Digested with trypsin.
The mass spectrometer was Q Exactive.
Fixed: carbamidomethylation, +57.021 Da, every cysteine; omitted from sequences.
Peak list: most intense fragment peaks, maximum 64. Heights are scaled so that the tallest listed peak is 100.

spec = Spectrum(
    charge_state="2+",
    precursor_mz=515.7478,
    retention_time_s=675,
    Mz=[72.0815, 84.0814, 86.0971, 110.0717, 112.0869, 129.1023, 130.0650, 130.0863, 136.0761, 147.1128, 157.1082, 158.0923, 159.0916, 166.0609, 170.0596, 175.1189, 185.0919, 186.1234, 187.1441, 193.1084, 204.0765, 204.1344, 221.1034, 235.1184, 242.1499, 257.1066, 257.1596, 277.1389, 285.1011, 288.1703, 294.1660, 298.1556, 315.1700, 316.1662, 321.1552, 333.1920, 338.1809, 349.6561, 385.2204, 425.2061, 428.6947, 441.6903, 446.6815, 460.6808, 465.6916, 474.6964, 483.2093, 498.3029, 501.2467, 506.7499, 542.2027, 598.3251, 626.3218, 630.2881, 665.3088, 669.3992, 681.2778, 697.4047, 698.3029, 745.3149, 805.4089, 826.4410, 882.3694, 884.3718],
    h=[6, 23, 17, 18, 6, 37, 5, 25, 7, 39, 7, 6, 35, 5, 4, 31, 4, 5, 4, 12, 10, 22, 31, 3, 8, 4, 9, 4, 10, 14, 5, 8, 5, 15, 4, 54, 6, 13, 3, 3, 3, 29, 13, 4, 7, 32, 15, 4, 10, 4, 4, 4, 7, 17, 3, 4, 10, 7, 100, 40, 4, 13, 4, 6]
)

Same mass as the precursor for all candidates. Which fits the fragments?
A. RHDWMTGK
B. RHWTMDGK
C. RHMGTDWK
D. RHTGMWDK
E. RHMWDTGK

C; RHMGTDWK. Matched b and y ion counts: 4 for A, 4 for B, 7 for C, 3 for D and 5 for E.

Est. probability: 98%
Labelled peaks: 147.1128 y1 | 333.1920 y2 | 294.1660 b2 | 425.2061 b3 | 698.3029 b6 | 349.6561 b6^2+ | 884.3718 b7 | 129.1023 y1-18 | 130.0863 y1-17 | 316.1662 y2-17 | 428.6947 y7-18^2+ | 277.1389 b2-17 | 681.2778 b6-17 | 506.7499 precursor-18^2+ | 84.0814 imm(K-17) | 110.0717 imm(H) | 112.0869 imm(R-17) | 159.0916 imm(W)
Probably co-isolated: M[Oxidation]HDEYYR [z=2] - 175.1189 y1 | 285.1011 b2 | 338.1809 y2 | 501.2467 y3 | 630.2881 y4 | 745.3149 y5 | 882.3694 y6